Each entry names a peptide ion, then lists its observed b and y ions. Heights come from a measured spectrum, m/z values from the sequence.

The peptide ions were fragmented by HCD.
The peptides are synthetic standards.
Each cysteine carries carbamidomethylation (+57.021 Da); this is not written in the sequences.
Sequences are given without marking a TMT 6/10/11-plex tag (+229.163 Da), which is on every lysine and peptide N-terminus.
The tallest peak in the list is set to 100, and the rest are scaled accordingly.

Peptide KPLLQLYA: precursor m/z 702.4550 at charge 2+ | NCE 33
(1151.792, 4) "b6"
(1038.708, 7) "b5"
(910.649, 6) "b4"
(817.482, 2) "y7"
(797.565, 4) "b3"
(657.931, 34) "b7^2+"
(587.428, 18) "b1"
(576.399, 92) "b6^2+"
(519.857, 100) "b5^2+"
(455.828, 16) "b4^2+"
(366.202, 2) "y3"
(253.118, 10) "y2"

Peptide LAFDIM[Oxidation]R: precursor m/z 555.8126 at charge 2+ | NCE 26
(936.506, 11) "b6"
(789.471, 17) "b5"
(768.371, 9) "y6"
(697.334, 3) "y5"
(676.387, 100) "b4"
(561.360, 4) "b3"
(550.265, 2) "y4"
(435.238, 56) "y3"
(414.291, 6) "b2"
(343.254, 13) "b1"
(175.119, 16) "y1"

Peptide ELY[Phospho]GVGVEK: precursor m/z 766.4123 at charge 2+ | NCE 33
(1173.612, 32) "y8"
(1156.549, 27) "b8"
(1060.528, 22) "y7"
(1027.506, 22) "b7"
(928.438, 12) "b6"
(871.416, 35) "b5"
(817.498, 38) "y6"
(772.348, 19) "b4"
(760.477, 12) "y5"
(715.327, 35) "b3"
(661.408, 62) "y4"
(604.387, 10) "y3"
(505.318, 41) "y2"
(472.297, 38) "b2"
(376.276, 100) "y1"
(359.213, 76) "b1"

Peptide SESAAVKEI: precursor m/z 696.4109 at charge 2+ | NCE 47
(946.577, 6) "y7"
(859.545, 5) "y6"
(788.508, 7) "y5"
(774.419, 28) "b6"
(717.471, 11) "y4"
(675.351, 100) "b5"
(618.402, 30) "y3"
(604.314, 93) "b4"
(566.342, 5) "b7^2+"
(533.277, 62) "b3"
(446.245, 47) "b2"
(317.202, 34) "b1"

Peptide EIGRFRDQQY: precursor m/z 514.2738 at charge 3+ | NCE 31
(856.395, 16) "y6"
(709.326, 5) "y5"
(616.341, 38) "b8^2+"
(591.804, 29) "y9^2+"
(552.312, 100) "b7^2+"
(529.318, 10) "b3"
(494.798, 11) "b6^2+"
(472.297, 14) "b2"
(438.198, 14) "y3"
(359.213, 24) "b1"
(343.213, 21) "b4^2+"
(310.140, 5) "y2"
(182.081, 43) "y1"